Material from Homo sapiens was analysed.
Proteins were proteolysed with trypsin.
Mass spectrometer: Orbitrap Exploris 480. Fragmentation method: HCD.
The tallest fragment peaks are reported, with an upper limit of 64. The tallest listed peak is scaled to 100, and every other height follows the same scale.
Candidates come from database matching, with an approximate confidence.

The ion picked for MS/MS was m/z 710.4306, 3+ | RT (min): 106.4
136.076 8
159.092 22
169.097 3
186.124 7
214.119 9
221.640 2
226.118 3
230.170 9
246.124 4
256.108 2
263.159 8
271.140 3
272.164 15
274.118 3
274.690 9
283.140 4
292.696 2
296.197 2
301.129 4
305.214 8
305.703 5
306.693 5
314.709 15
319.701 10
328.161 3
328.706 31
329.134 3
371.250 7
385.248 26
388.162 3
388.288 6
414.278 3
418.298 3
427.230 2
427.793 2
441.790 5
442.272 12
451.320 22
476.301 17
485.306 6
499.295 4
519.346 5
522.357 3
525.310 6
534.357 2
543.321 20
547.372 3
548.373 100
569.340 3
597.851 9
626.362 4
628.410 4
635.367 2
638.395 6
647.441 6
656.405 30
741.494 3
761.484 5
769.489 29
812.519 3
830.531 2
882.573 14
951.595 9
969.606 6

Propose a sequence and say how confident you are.
[+304.2071]-HTIIISWGGVNVPK[+304.2071]
Match confidence: almost certain, 99%

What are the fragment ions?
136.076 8 none
159.092 22 immonium W
169.097 3 none
186.124 7 int VN-CO
214.119 9 int VN
221.640 2 b1^2
226.118 3 none
230.170 9 none
246.124 4 int SW-CO
256.108 2 int SW-H2O
263.159 8 b2-H2O^2
271.140 3 int GVN
272.164 15 b2^2
274.118 3 int SW
274.690 9 y2^2
283.140 4 none
292.696 2 none
296.197 2 none
301.129 4 int WGG
305.214 8 whole tag
305.703 5 none
306.693 5 none
314.709 15 none
319.701 10 b3-H2O^2
328.161 3 int GGVN
328.706 31 b3^2
329.134 3 none
371.250 7 none
385.248 26 b4^2
388.162 3 int SWGG
388.288 6 none
414.278 3 a1
418.298 3 none
427.230 2 none
427.793 2 none
441.790 5 b5^2
442.272 12 b1
451.320 22 y1
476.301 17 b6-H2O^2
485.306 6 b6^2
499.295 4 none
519.346 5 none
522.357 3 none
525.310 6 b2-H2O
534.357 2 none
543.321 20 b2
547.372 3 none
548.373 100 y2
569.340 3 b7-H2O^2
597.851 9 b8-H2O^2
626.362 4 b9-H2O^2
628.410 4 a3
635.367 2 b9^2
638.395 6 b3-H2O
647.441 6 y3
656.405 30 b3
741.494 3 a4
761.484 5 y4
769.489 29 b4
812.519 3 none
830.531 2 none
882.573 14 b5
951.595 9 b6-H2O
969.606 6 b6

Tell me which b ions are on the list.
b1, b2, b3, b4, b5, b6 and b9.

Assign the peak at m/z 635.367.
Peak m/z 635.367 -> b9^2: the first 9 residues (HTIIISWGG), charge 2+.

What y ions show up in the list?
y1, y2, y3 and y4.